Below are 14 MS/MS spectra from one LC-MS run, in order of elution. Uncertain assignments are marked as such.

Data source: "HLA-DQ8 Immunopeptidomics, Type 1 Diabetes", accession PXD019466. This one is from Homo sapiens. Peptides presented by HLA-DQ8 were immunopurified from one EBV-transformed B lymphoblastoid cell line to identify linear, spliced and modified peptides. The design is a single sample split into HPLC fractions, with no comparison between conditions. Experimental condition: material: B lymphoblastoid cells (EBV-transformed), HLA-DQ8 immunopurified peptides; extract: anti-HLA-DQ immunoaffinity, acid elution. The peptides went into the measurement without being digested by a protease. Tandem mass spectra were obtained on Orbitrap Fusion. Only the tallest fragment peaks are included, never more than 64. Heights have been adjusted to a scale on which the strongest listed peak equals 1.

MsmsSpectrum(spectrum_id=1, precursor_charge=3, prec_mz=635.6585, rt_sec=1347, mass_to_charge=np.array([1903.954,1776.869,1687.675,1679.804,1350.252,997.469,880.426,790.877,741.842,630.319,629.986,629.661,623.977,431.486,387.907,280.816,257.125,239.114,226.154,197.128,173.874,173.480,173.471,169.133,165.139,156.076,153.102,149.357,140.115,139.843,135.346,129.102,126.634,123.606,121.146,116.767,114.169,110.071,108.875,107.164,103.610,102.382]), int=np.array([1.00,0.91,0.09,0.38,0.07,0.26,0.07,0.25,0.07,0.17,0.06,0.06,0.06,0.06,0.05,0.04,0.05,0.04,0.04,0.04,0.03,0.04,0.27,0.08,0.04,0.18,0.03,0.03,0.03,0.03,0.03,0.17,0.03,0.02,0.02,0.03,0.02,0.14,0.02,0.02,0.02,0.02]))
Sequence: KPVVAEFHGTKDNPQTH
Confidence in the match: strong, 90%
Competing matches: none in contention
Labelled peaks: 110.071 immonium H, 156.076 y1+, 169.133 internal-PV-CO, 197.128 internal-PV, 226.154 b2+, 239.114 y2-H2O+, 257.125 y2+, 629.661 precursor-H2O+++, 629.986 precursor-NH3+++, 790.877 y14++, 880.426 y16-NH3++, 997.469 y9+, 1679.804 y15+, 1776.869 y16+

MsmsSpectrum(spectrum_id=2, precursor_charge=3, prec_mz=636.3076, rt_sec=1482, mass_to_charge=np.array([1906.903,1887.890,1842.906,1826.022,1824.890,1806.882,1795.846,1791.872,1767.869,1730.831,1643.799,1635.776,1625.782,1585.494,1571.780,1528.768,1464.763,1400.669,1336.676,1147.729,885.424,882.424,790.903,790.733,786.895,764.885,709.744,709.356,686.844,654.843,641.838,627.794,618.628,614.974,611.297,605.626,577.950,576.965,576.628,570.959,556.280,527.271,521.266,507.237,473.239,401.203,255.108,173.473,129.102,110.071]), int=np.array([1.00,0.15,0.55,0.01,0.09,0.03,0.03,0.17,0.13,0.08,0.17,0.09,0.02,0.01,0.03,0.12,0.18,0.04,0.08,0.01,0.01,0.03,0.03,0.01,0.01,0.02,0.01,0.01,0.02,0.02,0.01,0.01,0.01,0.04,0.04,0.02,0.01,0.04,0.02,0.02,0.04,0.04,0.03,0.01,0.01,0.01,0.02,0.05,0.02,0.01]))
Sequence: DRPFERTITM(+15.99)HKDSTG
Confidence in the match: strong, 90%
Competing matches: none in contention
Labelled peaks: 110.071 immonium H, 255.108 b2-NH3+, 401.203 b6++, 507.237 y5+, 614.974 precursor-CH4SO+++, 764.885 b12++, 885.424 b7-NH3+, 1336.676 b11-CH4SO+, 1400.669 b11+, 1464.763 b12-CH4SO+, 1528.768 b12+, 1571.780 y14-CH4SO+, 1625.782 b13-H2O+, 1635.776 y14+, 1643.799 b13+, 1730.831 b14+, 1767.869 b15-CH4SO+, 1791.872 y15+, 1906.903 precursor+

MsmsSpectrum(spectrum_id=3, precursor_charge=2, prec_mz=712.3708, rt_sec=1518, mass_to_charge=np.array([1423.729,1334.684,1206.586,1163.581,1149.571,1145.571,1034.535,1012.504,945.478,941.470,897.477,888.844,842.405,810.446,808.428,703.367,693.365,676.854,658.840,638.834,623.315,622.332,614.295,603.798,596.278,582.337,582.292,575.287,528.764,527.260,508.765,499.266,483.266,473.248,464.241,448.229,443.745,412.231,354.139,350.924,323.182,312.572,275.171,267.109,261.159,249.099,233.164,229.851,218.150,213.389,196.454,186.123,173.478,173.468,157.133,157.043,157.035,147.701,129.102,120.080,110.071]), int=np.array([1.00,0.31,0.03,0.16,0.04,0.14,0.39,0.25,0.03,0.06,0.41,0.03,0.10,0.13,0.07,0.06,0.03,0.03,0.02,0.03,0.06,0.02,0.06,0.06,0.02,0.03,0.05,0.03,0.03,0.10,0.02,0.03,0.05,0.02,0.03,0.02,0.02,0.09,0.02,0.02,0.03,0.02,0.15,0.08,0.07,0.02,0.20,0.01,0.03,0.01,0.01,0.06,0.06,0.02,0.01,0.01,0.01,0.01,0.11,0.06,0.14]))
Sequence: FIEHSVEVAHGKA
Confidence in the match: very strong, 99%
Competing matches: none in contention
Labelled peaks: 110.071 immonium H, 120.080 immonium F, 186.123 internal-GK, 218.150 y2+, 233.164 a2+, 249.099 internal-EH-H2O, 261.159 b2+, 267.109 internal-EH, 275.171 y3+, 323.182 internal-HGK, 354.139 internal-EHS, 412.231 y4+, 483.266 y5+, 499.266 a4+, 508.765 y10-H2O++, 527.260 b4+, 575.287 b10++, 582.292 y11++, 582.337 y6+, 596.278 b5-H2O+, 603.798 b11++, 614.295 b5+, 638.834 y12++, 658.840 b12-H2O++, 693.365 y7-H2O+, 703.367 precursor-H2O++, 810.446 y8+, 842.405 b7+, 897.477 y9+, 941.470 b8+, 1012.504 b9+, 1034.535 y10+, 1145.571 y11-H2O+, 1149.571 b10+, 1163.581 y11+, 1206.586 b11+, 1334.684 b12+, 1423.729 precursor+

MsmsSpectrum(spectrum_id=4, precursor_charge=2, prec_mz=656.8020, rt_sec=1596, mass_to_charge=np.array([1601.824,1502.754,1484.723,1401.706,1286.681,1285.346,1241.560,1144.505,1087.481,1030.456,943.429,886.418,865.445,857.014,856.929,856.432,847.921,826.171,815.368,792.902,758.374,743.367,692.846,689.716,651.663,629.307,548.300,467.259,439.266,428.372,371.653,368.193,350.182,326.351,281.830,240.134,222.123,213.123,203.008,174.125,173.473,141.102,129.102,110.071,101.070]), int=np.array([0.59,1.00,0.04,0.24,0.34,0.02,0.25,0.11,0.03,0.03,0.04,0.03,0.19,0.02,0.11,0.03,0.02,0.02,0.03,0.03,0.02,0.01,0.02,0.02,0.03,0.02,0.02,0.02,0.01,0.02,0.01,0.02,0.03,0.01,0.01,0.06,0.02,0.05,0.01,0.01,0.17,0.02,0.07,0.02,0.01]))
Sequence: APGGSGAGEERMPP
Confidence in the match: very strong, 99%
Competing matches: none in contention
Labelled peaks: 141.102 a2+, 213.123 y2+, 629.307 y5+, 815.368 y7+, 886.418 y8+, 943.429 y9+, 1030.456 y10+, 1087.481 y11+, 1144.505 y12+, 1241.560 y13+

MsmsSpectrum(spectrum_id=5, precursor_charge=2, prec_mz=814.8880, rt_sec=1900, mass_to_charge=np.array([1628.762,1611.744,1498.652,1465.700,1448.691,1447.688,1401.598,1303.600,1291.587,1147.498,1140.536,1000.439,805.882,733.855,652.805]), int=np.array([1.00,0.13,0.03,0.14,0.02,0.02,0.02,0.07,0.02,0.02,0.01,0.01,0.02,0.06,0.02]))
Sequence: IPDRFSGSSSGAERY
Confidence in the match: strong, 90%
Competing matches: none in contention
Labelled peaks: 805.882 precursor-H2O++, 1000.439 y10+, 1147.498 y11+, 1291.587 b13+, 1303.600 y12+, 1401.598 y13-NH3+, 1447.688 b14+, 1448.691 b14+ isotope, 1498.652 y14-NH3+, 1628.762 precursor+

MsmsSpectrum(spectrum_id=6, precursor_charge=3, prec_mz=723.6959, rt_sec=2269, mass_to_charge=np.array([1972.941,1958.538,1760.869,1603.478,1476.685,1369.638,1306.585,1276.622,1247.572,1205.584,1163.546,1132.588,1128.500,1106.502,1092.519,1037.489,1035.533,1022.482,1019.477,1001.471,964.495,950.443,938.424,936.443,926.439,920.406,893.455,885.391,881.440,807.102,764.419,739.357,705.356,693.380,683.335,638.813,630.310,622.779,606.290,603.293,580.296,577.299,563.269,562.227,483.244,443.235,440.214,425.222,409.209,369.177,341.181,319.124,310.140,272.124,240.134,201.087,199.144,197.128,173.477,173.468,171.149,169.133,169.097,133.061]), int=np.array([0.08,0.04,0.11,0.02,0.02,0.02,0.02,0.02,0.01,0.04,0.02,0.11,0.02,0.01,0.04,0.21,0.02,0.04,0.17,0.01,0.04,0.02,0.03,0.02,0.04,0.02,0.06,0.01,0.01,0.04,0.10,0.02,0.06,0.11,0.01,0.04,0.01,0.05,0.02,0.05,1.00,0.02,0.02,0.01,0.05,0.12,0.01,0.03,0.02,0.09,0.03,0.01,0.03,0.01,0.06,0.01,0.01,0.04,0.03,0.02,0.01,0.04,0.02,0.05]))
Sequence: VPPDPAQSGSTPAAEALPGGGRH
Confidence in the match: very strong, 98%
Competing matches: none in contention
Labelled peaks: 169.097 internal-PA, 169.133 a2+, 197.128 b2+, 201.087 internal-AE, 240.134 internal-PAA, 272.124 internal-AAE, 310.140 internal-PPD, 341.181 internal-TPAA, 369.177 internal-PAAE, 409.209 b4+, 440.214 internal-PAAEA, 483.244 y5+, 563.269 y6-NH3+, 577.299 b6+, 580.296 y6+, 606.290 internal-PPDPAQ, 693.380 y7+, 705.356 b7+, 764.419 y8+, 893.455 y9+, 936.443 b10+, 964.495 y10+, 1019.477 b11-H2O+, 1035.533 y11+, 1037.489 b11+, 1132.588 y12+, 1205.584 b13+, 1276.622 b14+, 1476.685 b16+, 1760.869 y19+, 1972.941 y21+

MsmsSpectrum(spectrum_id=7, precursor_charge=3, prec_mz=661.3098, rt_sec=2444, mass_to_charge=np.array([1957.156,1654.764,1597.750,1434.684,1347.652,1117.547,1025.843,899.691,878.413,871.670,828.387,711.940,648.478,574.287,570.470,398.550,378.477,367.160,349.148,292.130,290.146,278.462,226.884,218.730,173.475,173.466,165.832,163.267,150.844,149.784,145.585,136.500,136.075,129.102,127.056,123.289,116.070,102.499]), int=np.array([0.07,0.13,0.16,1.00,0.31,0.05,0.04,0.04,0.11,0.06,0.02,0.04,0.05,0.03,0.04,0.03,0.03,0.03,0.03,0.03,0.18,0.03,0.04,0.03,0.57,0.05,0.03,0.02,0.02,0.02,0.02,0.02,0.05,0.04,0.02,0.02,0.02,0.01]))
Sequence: EPTGYSAELSSEGIRDDR
Confidence in the match: strong, 90%
Competing matches: none in contention
Labelled peaks: 136.075 immonium Y, 290.146 y2+, 367.160 b4-H2O+, 574.287 y10++, 878.413 y16++, 1347.652 y12+, 1434.684 y13+, 1597.750 y14+, 1654.764 y15+

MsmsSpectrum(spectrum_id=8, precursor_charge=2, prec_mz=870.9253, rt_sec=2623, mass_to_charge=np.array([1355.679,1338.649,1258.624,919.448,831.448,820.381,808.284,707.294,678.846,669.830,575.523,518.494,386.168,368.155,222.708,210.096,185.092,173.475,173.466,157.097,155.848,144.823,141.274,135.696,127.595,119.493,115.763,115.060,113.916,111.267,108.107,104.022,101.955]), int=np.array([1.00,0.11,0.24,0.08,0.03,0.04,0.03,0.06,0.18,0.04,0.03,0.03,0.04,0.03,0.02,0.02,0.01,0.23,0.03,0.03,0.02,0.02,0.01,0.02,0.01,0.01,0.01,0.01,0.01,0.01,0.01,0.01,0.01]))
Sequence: SPSNPPEIVISSREDN
Confidence in the match: strong, 90%
Competing matches: none in contention
Labelled peaks: 157.097 a2+, 185.092 b2+, 368.155 b4-H2O+, 386.168 b4+, 669.830 y12-NH3++, 707.294 y6+, 820.381 y7+, 919.448 y8+, 1258.624 y11+, 1338.649 y12-NH3+, 1355.679 y12+

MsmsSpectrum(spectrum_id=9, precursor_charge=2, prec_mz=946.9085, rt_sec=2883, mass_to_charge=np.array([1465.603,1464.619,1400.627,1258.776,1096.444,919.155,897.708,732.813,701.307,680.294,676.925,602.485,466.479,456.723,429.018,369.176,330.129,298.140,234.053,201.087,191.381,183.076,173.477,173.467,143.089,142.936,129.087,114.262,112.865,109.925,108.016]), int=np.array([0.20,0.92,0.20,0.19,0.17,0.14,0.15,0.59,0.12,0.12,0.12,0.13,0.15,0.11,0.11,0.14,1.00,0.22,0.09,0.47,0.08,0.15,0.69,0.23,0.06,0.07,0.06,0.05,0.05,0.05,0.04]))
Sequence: (+42.01)-SAEVPEAASAEEQKEM(+15.99)E
Confidence in the match: strong, 90%
Competing matches: none in contention
Labelled peaks: 183.076 b2-H2O+, 201.087 b2+, 298.140 internal-PEA, 330.129 b3+, 369.176 internal-PEAA, 680.294 y5+, 732.813 y13++, 1096.444 y9+, 1400.627 y13-CH4SO+, 1464.619 y13+

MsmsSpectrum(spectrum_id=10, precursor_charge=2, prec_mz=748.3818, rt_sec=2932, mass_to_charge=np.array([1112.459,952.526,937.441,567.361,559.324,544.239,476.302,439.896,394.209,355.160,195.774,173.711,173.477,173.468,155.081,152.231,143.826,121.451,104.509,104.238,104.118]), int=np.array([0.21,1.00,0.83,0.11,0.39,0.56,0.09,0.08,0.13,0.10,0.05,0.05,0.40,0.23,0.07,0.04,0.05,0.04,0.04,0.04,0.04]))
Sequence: GPPPPLPPAQPGAEGGG
Confidence in the match: weak, 60%
Competing matches: none in contention
Labelled peaks: 155.081 b2+, 355.160 internal-PGAE, 394.209 internal-PPAQ, 544.239 y7+, 559.324 b6+, 937.441 y11+, 952.526 b10+

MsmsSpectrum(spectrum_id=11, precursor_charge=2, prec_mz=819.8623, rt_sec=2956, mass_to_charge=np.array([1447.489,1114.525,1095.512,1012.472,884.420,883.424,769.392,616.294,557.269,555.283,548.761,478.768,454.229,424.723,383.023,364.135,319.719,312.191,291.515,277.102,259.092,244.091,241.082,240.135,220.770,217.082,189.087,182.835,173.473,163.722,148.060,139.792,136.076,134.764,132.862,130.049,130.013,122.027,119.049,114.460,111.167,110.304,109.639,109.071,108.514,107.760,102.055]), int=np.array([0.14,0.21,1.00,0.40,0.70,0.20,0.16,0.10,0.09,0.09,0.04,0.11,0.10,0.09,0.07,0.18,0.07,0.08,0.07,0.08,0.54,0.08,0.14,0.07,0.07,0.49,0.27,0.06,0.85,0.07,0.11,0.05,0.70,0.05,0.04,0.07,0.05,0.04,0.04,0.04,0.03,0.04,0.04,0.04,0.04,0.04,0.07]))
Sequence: TPIQDNVDQTYSEE
Confidence in the match: strong, 90%
Competing matches: none in contention
Labelled peaks: 102.055 immonium E, 130.049 y1-H2O+, 136.076 immonium Y, 148.060 y1+, 259.092 y2-H2O+, 277.102 y2+, 312.191 b3+, 364.135 y3+, 454.229 internal-PIQD, 555.283 b5+, 883.424 b8+

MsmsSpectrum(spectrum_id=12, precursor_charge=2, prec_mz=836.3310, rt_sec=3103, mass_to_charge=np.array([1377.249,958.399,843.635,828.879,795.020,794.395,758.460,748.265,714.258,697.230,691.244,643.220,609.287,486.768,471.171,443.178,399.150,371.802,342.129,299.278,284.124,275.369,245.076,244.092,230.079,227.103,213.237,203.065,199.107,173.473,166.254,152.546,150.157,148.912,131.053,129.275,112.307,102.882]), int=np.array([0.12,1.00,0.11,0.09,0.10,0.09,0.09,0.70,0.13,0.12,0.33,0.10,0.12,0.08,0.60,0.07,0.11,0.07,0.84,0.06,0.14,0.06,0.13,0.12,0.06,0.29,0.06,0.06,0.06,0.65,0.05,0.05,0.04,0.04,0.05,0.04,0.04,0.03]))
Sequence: ENPEDEPLGPEDEDS
Confidence in the match: strong, 90%
Competing matches: none in contention
Labelled peaks: 203.065 y2-H2O+, 244.092 b2+, 284.124 internal-GPE, 342.129 internal-PED, 399.150 internal-GPED, 471.171 internal-PEDE, 609.287 internal-PLGPED, 691.244 y6+, 697.230 b6-NH3+, 714.258 b6+, 748.265 y7+, 958.399 y9+

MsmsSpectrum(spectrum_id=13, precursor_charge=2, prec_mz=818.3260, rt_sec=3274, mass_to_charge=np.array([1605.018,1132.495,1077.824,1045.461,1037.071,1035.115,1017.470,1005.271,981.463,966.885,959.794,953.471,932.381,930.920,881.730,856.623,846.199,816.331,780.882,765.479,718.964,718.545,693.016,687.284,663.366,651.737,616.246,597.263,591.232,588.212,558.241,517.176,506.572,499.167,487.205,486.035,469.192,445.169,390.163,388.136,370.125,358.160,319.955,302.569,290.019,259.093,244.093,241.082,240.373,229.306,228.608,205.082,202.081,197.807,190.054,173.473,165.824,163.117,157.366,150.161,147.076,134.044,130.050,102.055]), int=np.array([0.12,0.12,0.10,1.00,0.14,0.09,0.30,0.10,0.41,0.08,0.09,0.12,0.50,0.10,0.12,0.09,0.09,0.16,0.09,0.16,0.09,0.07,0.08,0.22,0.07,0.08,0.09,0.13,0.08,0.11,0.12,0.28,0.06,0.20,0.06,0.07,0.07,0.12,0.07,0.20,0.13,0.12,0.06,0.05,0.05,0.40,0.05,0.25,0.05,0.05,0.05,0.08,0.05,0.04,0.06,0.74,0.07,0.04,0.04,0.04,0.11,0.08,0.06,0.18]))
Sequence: EEEEVAEVEEEEAD
Confidence in the match: very strong, 99%
Competing matches: none in contention
Labelled peaks: 102.055 a1+, 134.044 y1+, 205.082 y2+, 241.082 b2-H2O+, 259.093 b2+, 358.160 internal-EEV, 370.125 b3-H2O+, 388.136 b3+, 487.205 internal-EEEV, 499.167 b4-H2O+, 517.176 b4+, 616.246 b5+, 687.284 b6+, 816.331 b7+

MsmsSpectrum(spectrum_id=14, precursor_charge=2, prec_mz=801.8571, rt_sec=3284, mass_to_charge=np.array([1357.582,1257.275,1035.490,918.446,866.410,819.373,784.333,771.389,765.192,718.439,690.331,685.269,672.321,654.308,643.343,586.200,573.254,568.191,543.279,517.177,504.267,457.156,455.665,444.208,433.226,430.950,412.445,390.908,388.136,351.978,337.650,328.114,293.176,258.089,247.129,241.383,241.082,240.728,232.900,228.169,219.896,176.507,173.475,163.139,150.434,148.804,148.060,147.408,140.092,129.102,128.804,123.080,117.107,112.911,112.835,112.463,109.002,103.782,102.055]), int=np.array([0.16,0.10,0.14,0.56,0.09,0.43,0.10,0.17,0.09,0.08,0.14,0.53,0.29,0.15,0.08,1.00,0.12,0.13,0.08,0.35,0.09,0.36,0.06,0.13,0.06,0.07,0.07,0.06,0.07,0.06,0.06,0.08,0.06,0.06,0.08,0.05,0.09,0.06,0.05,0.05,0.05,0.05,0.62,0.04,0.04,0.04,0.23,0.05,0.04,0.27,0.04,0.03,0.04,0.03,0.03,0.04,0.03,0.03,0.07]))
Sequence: (-17.03)-QSEEEVVEGEKEVE
Confidence in the match: very strong, 99%
Competing matches: none in contention
Labelled peaks: 102.055 immonium E, 148.060 y1+, 247.129 y2+, 328.114 b3+, 388.136 internal-EEE, 444.208 internal-EGEK, 457.156 b4+, 504.267 y4+, 568.191 b5-H2O+, 586.200 b5+, 672.321 y6-H2O+, 685.269 b6+, 690.331 y6+, 784.333 b7+, 819.373 y7+, 918.446 y8+